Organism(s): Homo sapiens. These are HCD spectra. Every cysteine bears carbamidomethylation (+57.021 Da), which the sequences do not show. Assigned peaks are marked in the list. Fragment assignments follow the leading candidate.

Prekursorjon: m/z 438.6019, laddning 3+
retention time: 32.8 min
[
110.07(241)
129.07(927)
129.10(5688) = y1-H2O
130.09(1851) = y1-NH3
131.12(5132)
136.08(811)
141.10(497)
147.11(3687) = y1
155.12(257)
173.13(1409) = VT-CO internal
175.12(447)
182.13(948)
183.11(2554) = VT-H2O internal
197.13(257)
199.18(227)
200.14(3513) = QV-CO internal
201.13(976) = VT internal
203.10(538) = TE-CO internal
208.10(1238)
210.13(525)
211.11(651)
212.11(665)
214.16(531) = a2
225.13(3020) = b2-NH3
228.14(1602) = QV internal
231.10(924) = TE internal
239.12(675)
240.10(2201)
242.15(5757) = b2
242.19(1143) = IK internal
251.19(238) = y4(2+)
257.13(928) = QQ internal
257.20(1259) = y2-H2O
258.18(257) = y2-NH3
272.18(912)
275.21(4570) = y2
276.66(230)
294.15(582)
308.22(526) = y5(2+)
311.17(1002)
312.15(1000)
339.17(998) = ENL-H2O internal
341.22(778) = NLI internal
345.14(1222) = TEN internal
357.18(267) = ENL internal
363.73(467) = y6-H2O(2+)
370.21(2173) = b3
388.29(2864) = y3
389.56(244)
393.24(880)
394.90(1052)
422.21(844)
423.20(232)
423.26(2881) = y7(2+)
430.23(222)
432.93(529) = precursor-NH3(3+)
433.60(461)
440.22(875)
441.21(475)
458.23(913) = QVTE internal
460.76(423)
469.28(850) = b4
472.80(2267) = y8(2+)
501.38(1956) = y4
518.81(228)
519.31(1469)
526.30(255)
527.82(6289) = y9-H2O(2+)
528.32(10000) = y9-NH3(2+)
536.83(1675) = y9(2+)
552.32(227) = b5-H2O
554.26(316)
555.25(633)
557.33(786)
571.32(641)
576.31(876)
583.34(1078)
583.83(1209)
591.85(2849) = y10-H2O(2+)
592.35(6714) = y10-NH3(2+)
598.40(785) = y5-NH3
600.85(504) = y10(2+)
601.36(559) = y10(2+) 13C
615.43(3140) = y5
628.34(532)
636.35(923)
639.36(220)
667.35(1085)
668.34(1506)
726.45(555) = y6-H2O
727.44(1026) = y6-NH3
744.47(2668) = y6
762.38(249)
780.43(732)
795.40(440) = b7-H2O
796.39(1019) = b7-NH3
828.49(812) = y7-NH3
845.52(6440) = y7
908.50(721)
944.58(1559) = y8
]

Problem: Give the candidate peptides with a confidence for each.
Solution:
1. LQQVTENLIKK (prob. 99%)

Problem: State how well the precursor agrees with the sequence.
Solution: Theoretical m/z 438.5978; mass error +9.4 ppm.

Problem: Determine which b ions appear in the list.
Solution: b2, b3 and b4.

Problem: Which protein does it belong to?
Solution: BMP/retinoic acid-inducible neural-specific protein 2 (BRINP2, Q9C0B6), residues 131 to 141.

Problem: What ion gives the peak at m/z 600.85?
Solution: For m/z 600.85, the assignment is y10(2+): the last 10 residues (QQVTENLIKK), charge 2+.